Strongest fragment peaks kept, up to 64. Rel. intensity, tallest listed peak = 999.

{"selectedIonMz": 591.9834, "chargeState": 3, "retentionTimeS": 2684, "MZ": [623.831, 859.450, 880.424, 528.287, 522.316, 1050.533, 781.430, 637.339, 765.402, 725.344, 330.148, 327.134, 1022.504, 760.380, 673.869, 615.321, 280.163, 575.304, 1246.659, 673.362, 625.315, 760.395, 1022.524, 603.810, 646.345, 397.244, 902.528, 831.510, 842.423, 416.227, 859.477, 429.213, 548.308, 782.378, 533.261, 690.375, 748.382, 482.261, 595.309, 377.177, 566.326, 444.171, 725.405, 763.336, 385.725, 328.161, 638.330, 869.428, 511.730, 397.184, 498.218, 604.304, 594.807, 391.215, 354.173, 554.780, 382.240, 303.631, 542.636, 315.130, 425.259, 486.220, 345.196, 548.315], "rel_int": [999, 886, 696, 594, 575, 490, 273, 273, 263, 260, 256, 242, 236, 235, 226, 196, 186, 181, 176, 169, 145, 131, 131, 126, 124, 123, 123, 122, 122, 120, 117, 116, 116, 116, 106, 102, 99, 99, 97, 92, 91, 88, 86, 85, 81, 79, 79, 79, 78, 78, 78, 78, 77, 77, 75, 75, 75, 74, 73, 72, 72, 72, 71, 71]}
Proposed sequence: MPTVVPVGIDQDPHLR
Confidence: confident
Mods: none
Chemical formula: C78H128N22O23S
Intensity explained: 51%
Bond coverage: 11 of 15
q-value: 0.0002
Source protein: Tryptophan--tRNA ligase (NEF87_003012, A0ABY6HT80)
Residues the ladder does not order: M1-T3, H14-R16
Ion assignments: b3 = 330.148 | PTVV internal = 397.244 | y3 = 425.259 | b4 = 429.213 | PVGID internal = 482.261 | y4 = 522.316 | b5 = 528.287 | y10(2+) = 575.304 | y11-NH3(2+) = 615.321 | y11(2+) = 623.831 | y5 = 637.339 | y12(2+) = 673.362 | y12(2+) isotope = 673.869 | y6-NH3 = 748.382 | y6 = 765.402 | b8 = 781.430 | y7 = 880.424 | y9 = 1050.533 | y11 = 1246.659

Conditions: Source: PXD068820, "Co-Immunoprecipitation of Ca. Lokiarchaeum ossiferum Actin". organism=Candidatus Lokiarchaeum ossiferum. The peptides come from proteins digested with trypsin. Which instrument? timsTOF HT.